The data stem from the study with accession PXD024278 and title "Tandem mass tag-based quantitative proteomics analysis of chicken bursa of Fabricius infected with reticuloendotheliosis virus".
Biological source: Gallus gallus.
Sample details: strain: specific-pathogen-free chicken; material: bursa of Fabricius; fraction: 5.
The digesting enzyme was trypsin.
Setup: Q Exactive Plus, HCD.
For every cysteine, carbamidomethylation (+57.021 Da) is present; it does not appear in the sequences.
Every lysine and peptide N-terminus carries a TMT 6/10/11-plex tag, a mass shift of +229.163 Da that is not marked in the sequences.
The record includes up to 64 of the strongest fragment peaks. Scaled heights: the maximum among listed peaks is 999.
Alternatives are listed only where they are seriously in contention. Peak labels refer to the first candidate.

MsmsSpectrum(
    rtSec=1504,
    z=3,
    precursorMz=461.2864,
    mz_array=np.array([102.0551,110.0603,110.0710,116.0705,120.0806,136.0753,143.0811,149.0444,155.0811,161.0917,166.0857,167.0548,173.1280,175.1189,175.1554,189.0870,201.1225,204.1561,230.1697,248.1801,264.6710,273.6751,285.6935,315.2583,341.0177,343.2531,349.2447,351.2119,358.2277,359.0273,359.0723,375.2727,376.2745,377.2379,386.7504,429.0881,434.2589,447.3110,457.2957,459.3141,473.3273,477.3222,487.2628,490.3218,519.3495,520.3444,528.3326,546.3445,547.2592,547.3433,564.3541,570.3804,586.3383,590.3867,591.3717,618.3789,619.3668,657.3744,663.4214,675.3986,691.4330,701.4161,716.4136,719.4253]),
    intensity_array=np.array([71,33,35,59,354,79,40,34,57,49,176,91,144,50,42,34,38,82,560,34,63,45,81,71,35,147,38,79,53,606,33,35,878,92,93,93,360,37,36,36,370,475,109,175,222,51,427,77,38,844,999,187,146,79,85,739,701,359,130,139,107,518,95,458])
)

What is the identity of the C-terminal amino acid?
K, that is, lysine.

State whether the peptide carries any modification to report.
No modifications to list.

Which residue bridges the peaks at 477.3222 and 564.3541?
Between the peaks lies a gap of 87.0319, matching serine (S), for which the residue mass is 87.0320.

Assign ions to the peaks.
376.2745 is y1 | 477.3222 is y2 | 564.3541 is y3 | 663.4214 is y4 | 377.2379 is b1 | 434.2589 is b2 | 547.3433 is b3 | 618.3789 is b4 | 719.4253 is b5 | 459.3141 is y2-H2O | 546.3445 is y3-H2O | 273.6751 is y3-H2O^2 | 701.4161 is b5-H2O | 349.2447 is a1 | 519.3495 is a3 | 590.3867 is a4 | 691.4330 is a5 | 161.0917 is int ST-CO | 173.1280 is int TV-CO | 189.0870 is int ST | 201.1225 is int TV | 120.0806 is imm(F) | 230.1697 is cleaved tag

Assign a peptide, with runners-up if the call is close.
FGLATVSTK
Match probability: 99%

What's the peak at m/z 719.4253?
m/z 719.4253 is identified as b5, representing the first 5 residues (FGLAT), charge 1+.

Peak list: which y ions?
y1, y2, y3 and y4.

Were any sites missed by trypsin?
There are none.

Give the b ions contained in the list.
b1, b2, b3, b4 and b5.